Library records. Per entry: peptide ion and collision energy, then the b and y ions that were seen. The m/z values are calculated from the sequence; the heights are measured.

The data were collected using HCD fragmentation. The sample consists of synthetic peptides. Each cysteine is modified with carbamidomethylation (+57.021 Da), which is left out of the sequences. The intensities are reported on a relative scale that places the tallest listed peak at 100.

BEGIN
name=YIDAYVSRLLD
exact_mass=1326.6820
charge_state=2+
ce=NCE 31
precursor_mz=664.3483
247.129 (4) (y2+)
277.155 (23) (b2+)
392.182 (32) (b3+)
463.219 (8) (b4+)
484.745 (5) (b8++)
516.314 (5) (y4+)
603.346 (26) (y5+)
626.282 (2) (b5+)
702.414 (37) (y6+)
865.478 (36) (y7+)
936.515 (28) (y8+)
968.484 (5) (b8+)
1051.542 (100) (y9+)
1081.568 (6) (b9+)
1164.626 (6) (y10+)
END

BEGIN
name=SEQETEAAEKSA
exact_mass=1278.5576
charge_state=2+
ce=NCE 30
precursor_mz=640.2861
177.087 (37) (y2+)
217.082 (100) (b2+)
305.182 (68) (y3+)
345.140 (39) (b3+)
434.225 (37) (y4+)
474.183 (21) (b4+)
505.262 (38) (y5+)
532.249 (24) (y10++)
575.231 (15) (b5+)
576.299 (54) (y6+)
705.341 (46) (y7+)
806.389 (72) (y8+)
846.348 (16) (b8+)
935.432 (65) (y9+)
975.390 (12) (b9+)
1063.490 (41) (y10+)
END

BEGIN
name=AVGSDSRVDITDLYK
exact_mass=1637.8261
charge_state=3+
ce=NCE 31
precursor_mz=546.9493
147.113 (6) (y1+)
171.113 (17) (b2+)
228.134 (2) (b3+)
310.176 (7) (y2+)
423.260 (4) (y3+)
605.327 (13) (y10++)
639.335 (1) (y5+)
662.841 (3) (y11++)
706.357 (5) (y12++)
734.868 (100) (y13++)
752.419 (2) (y6+)
784.402 (4) (y14++)
867.446 (2) (y7+)
END

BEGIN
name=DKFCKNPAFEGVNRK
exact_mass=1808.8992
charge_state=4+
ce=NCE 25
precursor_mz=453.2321
287.177 (15) (y5++)
339.854 (40) (y9+++)
377.868 (5) (y10+++)
397.187 (20) (b6++)
417.257 (10) (y3+)
425.233 (15) (y7++)
460.751 (10) (y8++)
481.232 (10) (b8++)
509.277 (100) (y9++)
522.933 (40) (y13+++)
551.228 (5) (b4+)
554.766 (5) (b9++)
566.299 (15) (y10++)
573.347 (15) (y5+)
647.798 (5) (b11++)
679.323 (15) (b5+)
END

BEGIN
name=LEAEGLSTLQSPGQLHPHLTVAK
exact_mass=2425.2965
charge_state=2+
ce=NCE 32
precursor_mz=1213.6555
147.113 (4) (y1+)
218.150 (7) (y2+)
243.134 (15) (b2+)
314.171 (18) (b3+)
317.218 (5) (y3+)
418.266 (23) (y4+)
443.214 (6) (b4+)
500.235 (19) (b5+)
531.350 (11) (y5+)
613.319 (20) (b6+)
668.409 (13) (y6+)
692.888 (3) (y13++)
700.351 (5) (b7+)
765.462 (100) (y7+)
801.399 (8) (b8+)
863.984 (4) (y16++)
902.521 (15) (y8+)
907.500 (11) (y17++)
914.483 (9) (b9+)
992.552 (7) (y19++)
1015.605 (8) (y9+)
1042.542 (6) (b10+)
1092.592 (6) (y21++)
1129.573 (7) (b11+)
1200.685 (14) (y11+)
1297.738 (76) (y12+)
1384.770 (48) (y13+)
1512.828 (16) (y14+)
1625.912 (11) (y15+)
1661.849 (9) (b16+)
END

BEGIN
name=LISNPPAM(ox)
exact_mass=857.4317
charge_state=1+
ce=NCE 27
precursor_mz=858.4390
166.053 (2) (y1+)
334.143 (6) (y3+)
428.250 (2) (b4+)
431.196 (100) (y4+)
525.303 (2) (b5+)
545.239 (14) (y5+)
622.356 (2) (b6+)
693.393 (4) (b7+)
END

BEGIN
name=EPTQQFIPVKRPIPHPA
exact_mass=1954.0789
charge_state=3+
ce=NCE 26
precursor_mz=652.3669
187.108 (93) (y2+)
421.219 (3) (y4+)
556.340 (100) (y10++)
612.882 (40) (y11++)
631.356 (3) (y6+)
686.417 (70) (y12++)
750.446 (57) (y13++)
814.475 (10) (y14++)
864.999 (13) (y15++)
884.996 (27) (b15++)
1111.673 (10) (y10+)
END

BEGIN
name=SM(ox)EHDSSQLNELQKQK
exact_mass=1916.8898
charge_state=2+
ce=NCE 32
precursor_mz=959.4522
275.171 (59) (y2+)
403.266 (94) (y3+)
501.176 (47) (b4+)
531.325 (51) (y4+)
573.230 (22) (b10++)
616.203 (63) (b5+)
637.751 (20) (b11++)
644.409 (43) (y5+)
703.235 (41) (b6+)
773.452 (33) (y6+)
777.897 (100) (y13++)
842.418 (74) (y14++)
886.399 (55) (b15++)
887.495 (54) (y7+)
1000.579 (31) (y8+)
1031.410 (47) (b9+)
1215.669 (24) (y10+)
1274.495 (50) (b11+)
1302.701 (81) (y11+)
1417.728 (60) (y12+)
1515.638 (45) (b13+)
END

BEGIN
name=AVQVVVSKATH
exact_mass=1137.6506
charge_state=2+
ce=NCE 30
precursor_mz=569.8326
156.077 (35) (y1+)
171.113 (31) (b2+)
257.124 (11) (y2+)
299.171 (100) (b3+)
328.162 (12) (y3+)
371.216 (3) (y7++)
398.240 (38) (b4+)
420.751 (4) (y8++)
456.257 (11) (y4+)
484.780 (52) (y9++)
497.308 (22) (b5+)
534.314 (13) (y10++)
543.289 (37) (y5+)
596.377 (7) (b6+)
642.357 (64) (y6+)
741.425 (91) (y7+)
840.494 (62) (y8+)
968.552 (16) (y9+)
983.588 (8) (b10+)
END

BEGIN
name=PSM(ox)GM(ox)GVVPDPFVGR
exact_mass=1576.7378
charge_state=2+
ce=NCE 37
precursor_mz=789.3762
175.119 (3) (y1+)
185.092 (3) (b2+)
232.140 (5) (y2+)
331.209 (2) (y3+)
332.127 (2) (b3+)
389.149 (2) (b4+)
536.184 (1) (b5+)
575.330 (100) (y5+)
690.357 (1) (y6+)
692.274 (2) (b7+)
787.410 (20) (y7+)
791.343 (1) (b8+)
886.478 (12) (y8+)
985.547 (2) (y9+)
1042.568 (10) (y10+)
1246.625 (1) (y12+)
END

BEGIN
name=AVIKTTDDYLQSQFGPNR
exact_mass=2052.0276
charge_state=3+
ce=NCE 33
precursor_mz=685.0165
171.113 (12) (b2+)
175.119 (12) (y1+)
193.611 (2) (y3++)
284.197 (5) (b3+)
289.162 (2) (y2+)
295.656 (1) (y5++)
386.215 (25) (y3+)
412.292 (2) (b4+)
422.724 (2) (b8++)
443.236 (84) (y4+)
504.256 (3) (b9++)
513.340 (4) (b5+)
560.798 (2) (b10++)
590.305 (86) (y5+)
614.387 (2) (b6+)
624.827 (1) (b11++)
668.343 (3) (b12++)
718.363 (32) (y6+)
729.414 (6) (b7+)
805.395 (100) (y7+)
844.441 (53) (b8+)
933.454 (62) (y8+)
1007.504 (54) (b9+)
1046.538 (8) (y9+)
1120.589 (14) (b10+)
1248.647 (3) (b11+)
END